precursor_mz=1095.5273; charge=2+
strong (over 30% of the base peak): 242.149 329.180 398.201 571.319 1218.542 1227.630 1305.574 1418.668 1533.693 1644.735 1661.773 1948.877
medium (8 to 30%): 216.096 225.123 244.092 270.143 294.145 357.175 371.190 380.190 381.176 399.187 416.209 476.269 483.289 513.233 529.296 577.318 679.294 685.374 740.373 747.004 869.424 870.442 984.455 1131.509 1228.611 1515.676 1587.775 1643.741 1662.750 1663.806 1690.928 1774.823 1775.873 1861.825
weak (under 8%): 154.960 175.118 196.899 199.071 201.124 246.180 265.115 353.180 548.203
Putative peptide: LQSSIQDLSSFDEYTTEVK (99%)
Molecular formula: C95H148N22O37; Monoisotopic mass: 2189.0376 Da; Precursor mass error: +1.1 ppm; Bonds covered: 15 of 18; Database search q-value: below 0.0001; Taxon: Mytilus edulis; Measured neutral mass: 2189.040 Da
Annotated peaks: 201.124: internal-SI, 216.096: internal-QS, 225.123: b2-NH3, 242.149: b2, 244.092: internal-QD, 246.180: y2, 265.115: internal-YT, 329.180: b3, 357.175: internal-IQD, 398.201: b4-H2O, 399.187: b4-NH3, 416.209: b4, 476.269: y4, 529.296: b5, 577.318: y5, 740.373: y6, 869.424: y7, 984.455: y8, 1131.509: y9, 1218.542: y10, 1305.574: y11, 1418.668: y12, 1515.676: y13-H2O, 1533.693: y13, 1643.741: y14-H2O, 1644.735: y14-NH3, 1661.773: y14, 1774.823: y15, 1861.825: y16, 1948.877: y17

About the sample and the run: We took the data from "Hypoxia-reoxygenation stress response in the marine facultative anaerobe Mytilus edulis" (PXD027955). The sample was taken from Mytilus edulis. Digestive gland mitochondria; Pro-Q Diamond phosphoprotein enrichment; short SDS-PAGE, in-gel reduction, alkylation, trypsin digestion, StageTip cleanup; nano-LC reversed phase ESI-MS/MS on Q Exactive Plus, label-free. Conditions of this sample: material: digestive gland mitochondria; extract: phosphoprotein enrichment; treatment: normoxic control. Protease for the digest: trypsin.